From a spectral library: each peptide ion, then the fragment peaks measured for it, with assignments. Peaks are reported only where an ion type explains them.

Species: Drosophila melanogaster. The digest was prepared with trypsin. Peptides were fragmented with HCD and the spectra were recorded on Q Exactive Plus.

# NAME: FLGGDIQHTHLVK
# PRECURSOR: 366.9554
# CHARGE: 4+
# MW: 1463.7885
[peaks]
(110.0718 90) (imm H)
(115.0506 98) (int(GG))
(120.0812 999) (imm F)
(129.1025 182) (y1-H2O)
(130.0865 72) (y1-NH3)
(147.1130 131) (y1)
(230.0774 57) (int(GGD))
(233.1650 325) (a2)
(246.1814 57) (y2)
(261.1599 47) (b2)
(325.8633 28) (y8+++)
(358.7138 28) (y6-H2O++)
(359.2656 24) (y3)
(364.2050 33) (y9+++)
(383.2125 76) (y10+++)
(402.2199 58) (y11+++)
(422.7433 85) (y7-H2O++)
(423.2371 93) (y7-NH3++)
(431.7487 44) (y7++)
(488.2904 103) (y8++)
(496.3250 24) (y4)
(545.8044 101) (y9++)
(574.3165 50) (y10++)
(597.3723 45) (y5)
(602.8257 156) (y11++)
(734.4318 61) (y6)
$$$$
Match probability: 99%

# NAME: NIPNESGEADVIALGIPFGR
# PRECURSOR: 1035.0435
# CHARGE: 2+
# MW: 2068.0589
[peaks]
(175.1191 42) (y1)
(200.1396 312) (a2)
(212.1032 119) (int(PN))
(228.1344 94) (b2)
(232.1405 44) (y2)
(341.1458 203) (int(PNE))
(428.1779 98) (int(PNES))
(476.2622 954) (y4)
(589.3463 75) (y5)
(614.2420 84) (int(PNESGE))
(646.3676 448) (y6)
(759.4504 211) (y7)
(830.4885 358) (y8)
(912.4746 69) (y18-H2O++)
(912.9670 110) (y18-NH3++)
(921.4741 999) (y18++)
(943.5741 215) (y9)
(1042.6422 114) (y10)
(1157.6688 130) (y11)
(1228.7084 174) (y12)
(1414.7694 132) (y14)
(1501.8041 175) (y15)
(1630.8462 56) (y16)
(1841.9417 248) (y18)
$$$$
Match probability: 99%

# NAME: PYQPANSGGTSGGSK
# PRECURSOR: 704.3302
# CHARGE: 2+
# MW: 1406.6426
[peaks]
(101.0715 130) (imm Q)
(129.1026 31) (y1-H2O)
(136.0759 33) (imm Y)
(147.1130 22) (y1)
(233.1288 254) (a2)
(261.1237 368) (b2)
(292.1295 72) (int(YQ))
(348.1886 17) (y4)
(361.1871 56) (a3)
(371.1722 35) (b3-H2O)
(389.1823 570) (b3)
(435.2208 29) (y5)
(486.2336 10) (b4)
(510.2418 60) (y12++)
(536.2664 13) (y6)
(557.2747 12) (b5)
(565.2661 175) (y13-H2O++)
(574.2715 51) (y13++)
(593.2880 24) (y7)
(650.3107 64) (y8)
(695.3250 14) (prec-H2O++)
(695.8176 49) (prec-NH3++)
(737.3430 77) (y9)
(851.3859 58) (y10)
(922.4255 46) (y11)
(1001.4651 32) (y12-H2O)
(1002.4552 35) (y12-NH3)
(1019.4760 999) (y12)
(1129.5214 11) (y13-H2O)
(1130.5098 68) (y13-NH3)
(1147.5370 53) (y13)
(1310.5967 23) (y14)
$$$$
Match probability: 99%

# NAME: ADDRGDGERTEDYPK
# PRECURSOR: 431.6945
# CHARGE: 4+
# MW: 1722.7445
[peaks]
(129.1025 96) (y1-H2O)
(130.0866 27) (y1-NH3)
(136.0759 122) (imm Y)
(147.1130 64) (y1)
(159.0766 84) (a2)
(187.0716 67) (b2)
(226.1552 62) (y2-H2O)
(244.1659 166) (y2)
(390.1992 22) (y3-NH3)
(407.2292 148) (y3)
(444.1836 35) (int(DDRG))
(474.8924 99) (y12+++)
(513.2348 475) (y13+++)
(522.2557 18) (y4)
(547.7599 124) (y9++)
(551.5771 999) (y14+++)
(633.7839 19) (y11++)
(634.2844 26) (y11++ 13C)
(659.2698 61) (b12++)
$$$$
Match probability: 99%

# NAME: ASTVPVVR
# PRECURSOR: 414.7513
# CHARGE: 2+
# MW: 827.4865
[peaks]
(60.0456 39) (imm S)
(70.0664 129) (imm P)
(72.0820 191) (imm V)
(74.0612 126) (imm T)
(131.0818 133) (a2)
(159.0766 143) (b2)
(175.1192 108) (y1)
(235.6581 422) (y4++)
(242.1137 316) (b3-H2O)
(260.1243 89) (b3)
(326.7111 29) (y6-H2O++)
(341.1827 84) (b4-H2O)
(470.3090 999) (y4)
(569.3773 64) (y5)
(670.4250 79) (y6)
$$$$
Match probability: 95%